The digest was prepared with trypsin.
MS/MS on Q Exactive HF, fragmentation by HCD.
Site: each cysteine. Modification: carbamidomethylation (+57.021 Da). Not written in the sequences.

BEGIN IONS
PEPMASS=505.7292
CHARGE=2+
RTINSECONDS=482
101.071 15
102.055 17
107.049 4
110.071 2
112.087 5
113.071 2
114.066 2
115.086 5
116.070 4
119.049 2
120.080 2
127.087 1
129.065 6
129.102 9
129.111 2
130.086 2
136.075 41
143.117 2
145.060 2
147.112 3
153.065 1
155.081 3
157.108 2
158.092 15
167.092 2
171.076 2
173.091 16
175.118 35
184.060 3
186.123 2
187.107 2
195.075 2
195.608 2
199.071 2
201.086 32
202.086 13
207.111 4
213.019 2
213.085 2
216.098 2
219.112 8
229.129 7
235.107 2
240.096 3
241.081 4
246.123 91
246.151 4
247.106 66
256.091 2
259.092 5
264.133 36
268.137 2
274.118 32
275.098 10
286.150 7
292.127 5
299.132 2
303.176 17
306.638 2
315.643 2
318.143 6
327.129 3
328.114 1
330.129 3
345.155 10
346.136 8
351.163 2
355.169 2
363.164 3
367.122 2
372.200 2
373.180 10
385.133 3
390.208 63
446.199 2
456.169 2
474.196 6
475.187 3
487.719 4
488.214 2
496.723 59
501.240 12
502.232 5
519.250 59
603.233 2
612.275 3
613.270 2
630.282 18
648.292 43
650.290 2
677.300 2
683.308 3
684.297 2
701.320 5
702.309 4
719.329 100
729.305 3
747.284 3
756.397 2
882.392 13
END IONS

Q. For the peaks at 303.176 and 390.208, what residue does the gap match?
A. The residue mass of serine (S) is 87.032, which matches the gap of 87.032.

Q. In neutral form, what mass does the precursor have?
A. First m/z − 1.00728, then × 2: 1009.444 Da.

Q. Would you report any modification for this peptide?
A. No reportable modification.

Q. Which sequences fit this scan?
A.
* QYAEESGAR (99%)

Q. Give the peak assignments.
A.
- 101.071: a1
- 102.055: imm(E)
- 112.087: imm(R-NH3)
- 129.065: int GA
- 129.111: imm(R)
- 136.075: imm(Y)
- 145.060: int SG
- 157.108: y1-H2O
- 158.092: y1-NH3
- 173.091: int AE-CO
- 175.118: y1
- 195.608: y4++
- 201.086: int AE
- 207.111: int YA-CO
- 216.098: int SGA
- 229.129: y2-NH3
- 235.107: int YA
- 241.081: int EE-H2O
- 259.092: int EE
- 264.133: a2
- 274.118: b2-H2O
- 275.098: b2-NH3
- 286.150: y3-NH3
- 292.127: b2
- 303.176: y3
- 315.643: y6-H2O++
- 330.129: int AEE
- 345.155: b3-H2O
- 346.136: b3-NH3
- 351.163: y7-H2O++
- 363.164: b3
- 372.200: y4-H2O
- 373.180: y4-NH3
- 390.208: y4
- 474.196: b4-H2O
- 496.723: precursor-H2O++
- 501.240: y5-H2O
- 519.250: y5
- 603.233: b5-H2O
- 630.282: y6-H2O
- 648.292: y6
- 701.320: y7-H2O
- 702.309: y7-NH3
- 719.329: y7
- 747.284: b7-H2O
- 882.392: y8

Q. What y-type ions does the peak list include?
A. y1, y3, y4, y5, y6, y7 and y8.

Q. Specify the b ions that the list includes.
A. b2 and b3.